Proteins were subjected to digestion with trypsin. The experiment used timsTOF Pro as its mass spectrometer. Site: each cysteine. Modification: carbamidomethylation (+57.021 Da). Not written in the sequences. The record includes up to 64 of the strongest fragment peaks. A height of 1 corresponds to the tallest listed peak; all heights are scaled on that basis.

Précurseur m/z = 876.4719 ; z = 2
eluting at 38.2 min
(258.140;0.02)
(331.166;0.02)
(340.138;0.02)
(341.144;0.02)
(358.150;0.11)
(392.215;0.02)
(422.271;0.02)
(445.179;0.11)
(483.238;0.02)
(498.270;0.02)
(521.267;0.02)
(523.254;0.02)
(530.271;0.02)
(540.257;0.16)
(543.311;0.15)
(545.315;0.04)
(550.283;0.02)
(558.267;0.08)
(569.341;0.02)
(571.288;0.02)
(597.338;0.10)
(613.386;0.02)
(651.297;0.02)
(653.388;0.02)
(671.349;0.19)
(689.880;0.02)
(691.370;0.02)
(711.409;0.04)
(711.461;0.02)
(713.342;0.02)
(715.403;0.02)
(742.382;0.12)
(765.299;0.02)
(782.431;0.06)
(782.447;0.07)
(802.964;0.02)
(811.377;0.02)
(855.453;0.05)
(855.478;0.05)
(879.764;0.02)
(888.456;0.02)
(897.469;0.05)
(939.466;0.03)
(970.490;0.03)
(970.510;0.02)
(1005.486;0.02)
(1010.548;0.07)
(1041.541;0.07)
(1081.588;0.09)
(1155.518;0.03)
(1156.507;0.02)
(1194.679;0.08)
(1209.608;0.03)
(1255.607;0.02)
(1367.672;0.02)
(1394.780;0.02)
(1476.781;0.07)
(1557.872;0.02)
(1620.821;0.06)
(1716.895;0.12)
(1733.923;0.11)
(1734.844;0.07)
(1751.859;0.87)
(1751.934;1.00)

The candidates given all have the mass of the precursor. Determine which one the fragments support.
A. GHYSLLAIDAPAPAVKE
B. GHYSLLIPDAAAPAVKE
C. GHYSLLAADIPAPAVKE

A
b and y ions with a match: 20 for A, 11 for B and 16 for C.

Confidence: firm
Explained peaks: 340.14 is b3-H2O | 358.15 is b3 | 445.18 is b4 | 521.27 is b10²⁺ | 530.27 is a5 | 540.26 is b5-H2O | 543.31 is y5 | 558.27 is b5 | 671.35 is b6 | 711.41 is y7 | 742.38 is b7 | 782.45 is y8 | 855.48 is b8 | 897.47 is y9 | 970.49 is b9 | 1010.55 is y10 | 1041.54 is b10 | 1081.59 is y11 | 1194.68 is y12 | 1209.61 is b12 | 1394.78 is y14 | 1476.78 is b15 | 1557.87 is y15 | 1751.93 is prec